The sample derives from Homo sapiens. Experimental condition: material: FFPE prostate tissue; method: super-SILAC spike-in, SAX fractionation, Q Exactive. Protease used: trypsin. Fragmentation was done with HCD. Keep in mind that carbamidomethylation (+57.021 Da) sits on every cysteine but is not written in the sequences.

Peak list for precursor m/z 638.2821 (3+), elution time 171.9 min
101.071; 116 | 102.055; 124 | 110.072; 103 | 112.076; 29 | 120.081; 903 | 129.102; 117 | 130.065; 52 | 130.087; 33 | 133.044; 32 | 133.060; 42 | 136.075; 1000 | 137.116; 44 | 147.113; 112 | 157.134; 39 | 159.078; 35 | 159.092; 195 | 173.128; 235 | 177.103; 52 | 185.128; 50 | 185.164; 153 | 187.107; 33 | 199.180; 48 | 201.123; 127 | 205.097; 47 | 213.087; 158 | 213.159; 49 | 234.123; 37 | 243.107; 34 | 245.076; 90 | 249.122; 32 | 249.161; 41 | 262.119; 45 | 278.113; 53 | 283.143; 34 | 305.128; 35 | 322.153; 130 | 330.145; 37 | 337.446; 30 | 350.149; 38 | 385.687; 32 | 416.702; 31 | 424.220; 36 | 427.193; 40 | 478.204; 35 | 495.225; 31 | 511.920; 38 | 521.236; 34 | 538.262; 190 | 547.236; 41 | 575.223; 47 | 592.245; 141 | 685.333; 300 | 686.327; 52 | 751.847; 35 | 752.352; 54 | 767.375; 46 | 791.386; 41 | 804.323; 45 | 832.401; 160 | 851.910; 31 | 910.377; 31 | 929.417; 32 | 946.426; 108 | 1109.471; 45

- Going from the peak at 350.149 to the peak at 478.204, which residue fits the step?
  A difference of 128.055 is observed; it matches glutamine (Q), residue mass 128.059.

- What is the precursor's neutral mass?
  Neutral mass: 1911.824 Da; formula: (m/z − 1.00728) × 3.

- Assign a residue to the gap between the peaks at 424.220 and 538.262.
  Measured gap 114.042 versus residue mass 114.043: a match to asparagine (N).

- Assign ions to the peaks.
  147.113 -> y1+ +K | 424.220 -> y3+ +NY | 538.262 -> y4+ +N | 685.333 -> y5+ +F | 832.401 -> y6+ +F | 416.702 -> y6++ | 946.426 -> y7+ +N | 350.149 -> b2+ +WY | 478.204 -> b3+ +Q | 592.245 -> b4+ +N | 804.323 -> b6+ +PD | 129.102 -> y1-H2O+ | 130.087 -> y1-NH3+ | 521.236 -> y4-NH3+ | 929.417 -> y7-NH3+ | 575.223 -> b4-NH3+ | 322.153 -> a2+ | 213.087 -> internal-PD | 234.123 -> internal-NF-CO | 243.107 -> internal-QN | 262.119 -> internal-NF | 278.113 -> internal-YN | 101.071 -> Q immonium | 120.081 -> F immonium | 136.075 -> Y immonium | 159.092 -> W immonium

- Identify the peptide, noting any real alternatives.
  {"WYQNPDYNFFNNYK": "firm"}

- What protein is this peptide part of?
  Beta-galactoside alpha-2,6-sialyltransferase 1 (ST6GAL1, P15907), residues 269 to 282.

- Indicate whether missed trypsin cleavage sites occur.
  No, none.

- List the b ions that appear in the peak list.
  b2, b3, b4 and b6.

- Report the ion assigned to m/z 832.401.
  m/z 832.401 is assigned as y6+, that is, the last 6 residues (FFNNYK), charge 1+.